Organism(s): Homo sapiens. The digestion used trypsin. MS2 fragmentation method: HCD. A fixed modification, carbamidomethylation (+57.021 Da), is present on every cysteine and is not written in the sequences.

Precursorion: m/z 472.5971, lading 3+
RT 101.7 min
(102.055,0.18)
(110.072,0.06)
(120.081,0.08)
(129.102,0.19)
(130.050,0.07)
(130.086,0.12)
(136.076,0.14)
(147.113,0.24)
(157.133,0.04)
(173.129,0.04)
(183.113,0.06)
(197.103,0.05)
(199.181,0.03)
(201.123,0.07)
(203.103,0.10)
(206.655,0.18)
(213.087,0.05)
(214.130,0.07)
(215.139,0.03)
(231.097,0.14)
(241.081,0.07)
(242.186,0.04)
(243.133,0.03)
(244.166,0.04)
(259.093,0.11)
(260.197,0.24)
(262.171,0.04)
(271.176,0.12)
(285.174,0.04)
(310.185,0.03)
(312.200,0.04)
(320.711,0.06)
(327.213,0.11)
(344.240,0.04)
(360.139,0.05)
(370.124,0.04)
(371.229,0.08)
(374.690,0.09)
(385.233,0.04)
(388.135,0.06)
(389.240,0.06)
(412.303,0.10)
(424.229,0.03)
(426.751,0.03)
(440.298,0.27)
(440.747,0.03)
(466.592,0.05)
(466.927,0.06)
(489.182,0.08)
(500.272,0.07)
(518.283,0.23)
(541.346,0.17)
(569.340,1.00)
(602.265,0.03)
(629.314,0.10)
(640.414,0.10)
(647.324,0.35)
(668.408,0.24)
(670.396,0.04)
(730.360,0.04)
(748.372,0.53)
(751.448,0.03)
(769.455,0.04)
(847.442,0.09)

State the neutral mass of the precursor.
1414.769 Da, where the mass equals 3 times (m/z − 1.00728).

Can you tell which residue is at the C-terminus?
Lysine, i.e. K.

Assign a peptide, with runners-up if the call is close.
GRLIEVTEEELK (0.99)

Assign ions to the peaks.
b5+ 569.34; y6+ 748.37; y5+ 647.32; b4+ 440.30; y2+ 260.20; b6+ 668.41; y1+ 147.11; y4+ 518.28; y1-H2O+ 129.10; immonium E 102.06; a5+ 541.35; internal-TE 231.10; y1-NH3+ 130.09; b3+ 327.21; internal-EE 259.09; a4+ 412.30; a6+ 640.41; y5-H2O+ 629.31; internal-TE-CO 203.10; y6++ 374.69; y7+ 847.44; internal-TEEE 489.18; y3-H2O+ 371.23; internal-EE-H2O 241.08; b2+ 214.13; internal-VT 201.12; y4-H2O+ 500.27; y3+ 389.24; internal-VT-H2O 183.11; parent-H2O+++ M+1 466.93; internal-EEE 388.14; internal-TE-H2O 213.09; b2-NH3+ 197.10; internal-TEE 360.14; parent-H2O+++ 466.59; b5++ 285.17; y2-H2O+ 242.19; y6-H2O+ 730.36; internal-EEE-H2O 370.12; internal-VT-CO 173.13; b7++ 385.23; b7+ 769.46; b7-H2O+ 751.45; y7++ 424.23; b3-NH3+ 310.19; internal-IE 243.13; internal-IE-CO 215.14; b8-H2O++ 440.75

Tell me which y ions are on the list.
y1, y2, y3, y4, y5, y6 and y7.

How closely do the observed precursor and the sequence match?
The m/z calculates to 472.5962, so the error is +1.9 ppm.

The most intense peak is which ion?
You are looking at b5+ at m/z 569.340, which corresponds to the first 5 residues (GRLIE), charge 1+.